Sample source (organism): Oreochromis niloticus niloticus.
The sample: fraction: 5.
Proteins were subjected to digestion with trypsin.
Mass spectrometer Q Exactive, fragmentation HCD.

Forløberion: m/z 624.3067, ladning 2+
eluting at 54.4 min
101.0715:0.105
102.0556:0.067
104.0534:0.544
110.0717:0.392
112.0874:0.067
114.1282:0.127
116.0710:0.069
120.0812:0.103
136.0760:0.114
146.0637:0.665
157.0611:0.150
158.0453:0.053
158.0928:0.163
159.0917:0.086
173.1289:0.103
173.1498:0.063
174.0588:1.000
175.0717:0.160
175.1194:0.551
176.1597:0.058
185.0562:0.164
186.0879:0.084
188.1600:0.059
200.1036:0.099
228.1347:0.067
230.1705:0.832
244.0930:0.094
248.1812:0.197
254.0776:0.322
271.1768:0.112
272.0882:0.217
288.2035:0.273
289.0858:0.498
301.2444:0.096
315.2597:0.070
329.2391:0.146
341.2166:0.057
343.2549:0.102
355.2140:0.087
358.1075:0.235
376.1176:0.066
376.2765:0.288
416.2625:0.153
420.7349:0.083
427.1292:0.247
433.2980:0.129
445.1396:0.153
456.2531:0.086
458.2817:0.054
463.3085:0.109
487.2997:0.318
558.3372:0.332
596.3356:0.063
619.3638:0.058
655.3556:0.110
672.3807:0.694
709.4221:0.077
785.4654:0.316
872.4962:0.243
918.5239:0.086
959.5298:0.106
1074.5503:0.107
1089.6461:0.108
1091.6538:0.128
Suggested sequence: [Acetyl]-MDSSLNAAQIR
How sure: confident
Formula: C50H86N16O19S; Explained intensity: 59%; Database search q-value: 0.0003; Source protein: Alanine--tRNA ligase (AARS1, A0A669C6C7); Residues: 9-19; Residues the ladder does not order: none
Labelled peaks: 101.0715 [Q immonium], 104.0534 [M immonium], 112.0874 [R-NH3 immonium], 146.0637 [a1+], 157.0611 [int SS-H2O], 158.0928 [y1-NH3+], 174.0588 [b1+], 175.0717 [int SS], 175.1194 [y1+], 186.0879 [int NA], 200.1036 [int AQ], 228.1347 [int LN], 271.1768 [y2-NH3+], 288.2035 [y2+], 289.0858 [b2+], 358.1075 [b3-H2O+], 376.1176 [b3+], 416.2625 [y3+], 445.1396 [b4-H2O+], 487.2997 [y4+], 558.3372 [y5+], 655.3556 [y6-NH3+], 672.3807 [y6+], 785.4654 [y7+], 872.4962 [y8+], 959.5298 [y9+], 1074.5503 [y10+]